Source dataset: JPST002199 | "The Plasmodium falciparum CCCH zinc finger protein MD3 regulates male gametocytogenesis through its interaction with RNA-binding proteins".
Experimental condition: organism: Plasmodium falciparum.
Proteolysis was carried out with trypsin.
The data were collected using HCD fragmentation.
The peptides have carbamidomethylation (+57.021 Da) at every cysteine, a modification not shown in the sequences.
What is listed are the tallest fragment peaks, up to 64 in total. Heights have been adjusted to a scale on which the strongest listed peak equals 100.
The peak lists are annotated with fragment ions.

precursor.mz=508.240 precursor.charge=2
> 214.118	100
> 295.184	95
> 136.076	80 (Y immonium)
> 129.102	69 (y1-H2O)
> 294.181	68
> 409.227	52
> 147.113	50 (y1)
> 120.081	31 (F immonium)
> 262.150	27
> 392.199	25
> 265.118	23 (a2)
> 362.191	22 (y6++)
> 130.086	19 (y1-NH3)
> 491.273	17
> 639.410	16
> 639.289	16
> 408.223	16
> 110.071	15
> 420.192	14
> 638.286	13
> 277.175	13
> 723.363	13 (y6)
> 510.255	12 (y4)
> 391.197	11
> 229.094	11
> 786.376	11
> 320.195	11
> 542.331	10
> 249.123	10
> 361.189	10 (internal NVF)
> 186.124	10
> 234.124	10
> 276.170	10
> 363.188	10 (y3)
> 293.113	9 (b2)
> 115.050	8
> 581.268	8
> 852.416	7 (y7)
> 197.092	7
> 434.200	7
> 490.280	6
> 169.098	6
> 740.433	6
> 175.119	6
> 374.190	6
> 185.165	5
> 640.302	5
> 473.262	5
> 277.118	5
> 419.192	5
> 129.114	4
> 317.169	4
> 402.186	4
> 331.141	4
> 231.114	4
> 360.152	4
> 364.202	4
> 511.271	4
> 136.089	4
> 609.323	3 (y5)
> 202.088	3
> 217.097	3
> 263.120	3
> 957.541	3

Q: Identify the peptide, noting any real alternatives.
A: YENVFSEK - very strong
Probable co-eluting peptide: GGNFGFGDSR [z=2] - b2 115.050, y1 175.119, b3 229.094, y2 262.150, y4 434.200, y5 581.268, y6 638.286